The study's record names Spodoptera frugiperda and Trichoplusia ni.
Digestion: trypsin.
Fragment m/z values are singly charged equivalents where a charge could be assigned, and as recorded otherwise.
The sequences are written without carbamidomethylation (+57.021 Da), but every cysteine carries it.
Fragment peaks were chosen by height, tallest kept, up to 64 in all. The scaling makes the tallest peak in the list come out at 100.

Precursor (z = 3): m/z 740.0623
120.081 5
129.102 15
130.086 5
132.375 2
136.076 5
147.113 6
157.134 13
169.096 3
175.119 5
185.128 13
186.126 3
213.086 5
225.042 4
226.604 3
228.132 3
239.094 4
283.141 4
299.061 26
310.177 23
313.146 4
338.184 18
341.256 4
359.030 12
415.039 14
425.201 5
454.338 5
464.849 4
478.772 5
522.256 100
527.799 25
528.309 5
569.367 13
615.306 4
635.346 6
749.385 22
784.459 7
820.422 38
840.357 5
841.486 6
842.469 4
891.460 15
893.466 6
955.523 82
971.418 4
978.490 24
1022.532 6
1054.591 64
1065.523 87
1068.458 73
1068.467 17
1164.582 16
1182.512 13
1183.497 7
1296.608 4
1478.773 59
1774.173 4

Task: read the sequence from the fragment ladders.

The precursor at m/z 740.0623 with charge 3+ has a neutral mass of 2217.165 Da.

y ladder (C-terminus first), start = water + proton (19.018):
y1 147.113: +128.095 = K
y2 310.177: +163.064 = Y
y3 425.201: +115.024 = D
y4 522.256: +97.055 = P
y5 635.346: +113.090 = L/I
y6 749.385: +114.039 = N
y7 820.422: +71.037 = A
y8 891.460: +71.038 = A
y9 978.490: +87.030 = S
y10 1065.523: +87.033 = S
y11 1164.582: +99.059 = V
Going from the last y ion to the whole peptide (MH+): 1053.59 = a gap, not read here

Start at 1.007 (a proton) and follow the b series from the N-terminus:
b ion 341.256: +340.249 = a gap, not read here
b ion 454.338: +113.082 = L/I
b ion 569.367: +115.029 = D
b ion 784.459: +215.092 = possibly N + T, or Q + S
b ion 841.486: +57.027 = G
b ion 955.523: +114.037 = N
b ion 1054.591: +99.068 = V

Sequence with mass gaps: [340.249 Da]LD[215.092 Da]GNVVSSAANLPDYK. Each L may be isoleucine.

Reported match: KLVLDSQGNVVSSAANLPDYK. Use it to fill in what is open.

340.249: KLV, 340.247 by calculation
215.092: SQ, 215.091 by calculation
The peptide's calculated mass is 2217.164 Da.

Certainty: firm
Peak labels:
y1: 147.113
y2: 310.177
y3: 425.201
y4: 522.256
y5: 635.346
y6: 749.385
y7: 820.422
y8: 891.460
y9: 978.490
y10: 1065.523
y11: 1164.582
b3: 341.256
b4: 454.338
b5: 569.367
b7: 784.459
b8: 841.486
b9: 955.523
b10: 1054.591
b10++: 527.799
y1-H2O: 129.102
y1-NH3: 130.086
int(PD): 213.086
Imm-Y: 136.076